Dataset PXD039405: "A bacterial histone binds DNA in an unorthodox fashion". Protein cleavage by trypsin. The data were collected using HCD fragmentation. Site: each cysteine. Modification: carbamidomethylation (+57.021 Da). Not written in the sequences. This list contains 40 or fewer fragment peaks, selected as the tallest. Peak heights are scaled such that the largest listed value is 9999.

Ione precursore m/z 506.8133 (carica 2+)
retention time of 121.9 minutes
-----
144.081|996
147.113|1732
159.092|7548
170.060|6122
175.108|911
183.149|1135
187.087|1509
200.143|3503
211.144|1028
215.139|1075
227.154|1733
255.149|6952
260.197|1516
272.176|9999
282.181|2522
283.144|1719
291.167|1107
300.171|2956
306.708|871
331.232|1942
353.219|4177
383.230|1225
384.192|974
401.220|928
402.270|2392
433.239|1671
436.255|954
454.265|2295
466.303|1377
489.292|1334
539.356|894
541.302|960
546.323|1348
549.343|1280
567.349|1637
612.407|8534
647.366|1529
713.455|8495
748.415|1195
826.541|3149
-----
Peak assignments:
y1+ +K	147.113
y2+ +L	260.197
y3+ +A	331.232
y4+ +A	402.270
y6+ +PL	612.407
y6++	306.708
y7+ +T	713.455
y8+ +L	826.541
b2+ +WL	300.171
b3+ +T	401.220
a2+	272.176
int(PL-CO)	183.149
int(PL)	211.144
int(LT)	215.139
int(PLA)	282.181
int(PLAA)	353.219
int(TPLA)	383.230
int(PLAAL)	466.303
immonium W	159.092
Assignment: WLTPLAALK 0.99
Elemental formula: C50H81N11O11
Error: +0.3 ppm
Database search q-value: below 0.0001
Species: Bdellovibrio bacteriovorus
Order not fixed by the main ion series: P4-L5